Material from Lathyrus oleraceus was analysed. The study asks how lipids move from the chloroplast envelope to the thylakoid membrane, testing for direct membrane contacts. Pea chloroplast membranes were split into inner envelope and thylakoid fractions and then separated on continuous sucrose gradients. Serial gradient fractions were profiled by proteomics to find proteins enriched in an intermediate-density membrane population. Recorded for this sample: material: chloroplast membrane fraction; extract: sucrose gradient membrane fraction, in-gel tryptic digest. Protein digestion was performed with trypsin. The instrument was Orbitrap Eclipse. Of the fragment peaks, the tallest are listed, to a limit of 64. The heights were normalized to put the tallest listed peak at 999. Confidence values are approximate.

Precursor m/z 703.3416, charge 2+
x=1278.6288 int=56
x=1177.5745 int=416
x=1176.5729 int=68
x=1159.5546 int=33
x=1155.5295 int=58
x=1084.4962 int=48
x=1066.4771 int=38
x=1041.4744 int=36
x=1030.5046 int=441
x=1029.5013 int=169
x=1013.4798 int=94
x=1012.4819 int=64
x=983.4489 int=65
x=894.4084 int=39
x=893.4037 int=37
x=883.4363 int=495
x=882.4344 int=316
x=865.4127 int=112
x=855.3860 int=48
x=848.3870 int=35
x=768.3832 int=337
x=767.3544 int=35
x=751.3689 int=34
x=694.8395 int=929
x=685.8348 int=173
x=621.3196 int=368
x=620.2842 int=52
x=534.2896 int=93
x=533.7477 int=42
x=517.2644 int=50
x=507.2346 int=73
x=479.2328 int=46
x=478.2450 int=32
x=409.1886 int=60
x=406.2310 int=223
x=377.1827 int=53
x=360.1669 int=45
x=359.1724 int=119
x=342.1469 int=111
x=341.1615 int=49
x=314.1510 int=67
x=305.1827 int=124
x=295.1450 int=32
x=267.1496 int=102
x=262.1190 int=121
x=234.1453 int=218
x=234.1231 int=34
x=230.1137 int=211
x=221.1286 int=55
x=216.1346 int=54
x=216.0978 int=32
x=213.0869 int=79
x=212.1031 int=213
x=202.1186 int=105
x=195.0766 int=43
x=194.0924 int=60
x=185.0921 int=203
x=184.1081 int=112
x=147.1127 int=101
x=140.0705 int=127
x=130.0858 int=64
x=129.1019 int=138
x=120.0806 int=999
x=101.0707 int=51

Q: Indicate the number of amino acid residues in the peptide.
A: 12 residues long.

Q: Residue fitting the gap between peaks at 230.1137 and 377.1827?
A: The peaks are 147.0690 apart, matching phenylalanine (F) with residue mass 147.0684.

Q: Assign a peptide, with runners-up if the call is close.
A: QTFFNFSQTASK
Certainty: very high
Competing matches: none

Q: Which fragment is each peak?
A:
120.0806: imm. F
621.3196: y6
768.3832: y7
882.4344: y8
406.2310: y4
234.1453: y2
212.1031: b2-18
230.1137: b2
1029.5013: y9
129.1019: y1-18
305.1827: y3
262.1190: internal FN
359.1724: b3-18
865.4127: y8-17
202.1186: a2
267.1496: internal FF-28
147.1127: y1
534.2896: y5
213.0869: b2-17
1176.5729: y10
130.0858: y1-17
1012.4819: y9-17
409.1886: internal FFN
216.1346: y2-18
377.1827: b3
620.2842: b5-18
101.0707: a1
517.2644: y5-17
767.3544: b6-18
234.1231: internal FN-28
751.3689: y7-17
1159.5546: y10-17
295.1450: internal FF
216.0978: internal SQ

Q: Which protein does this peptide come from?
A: PDZ domain-containing protein (KIW84_075429, A0A9D4VWN6, Pisum sativum), residues 336 to 347.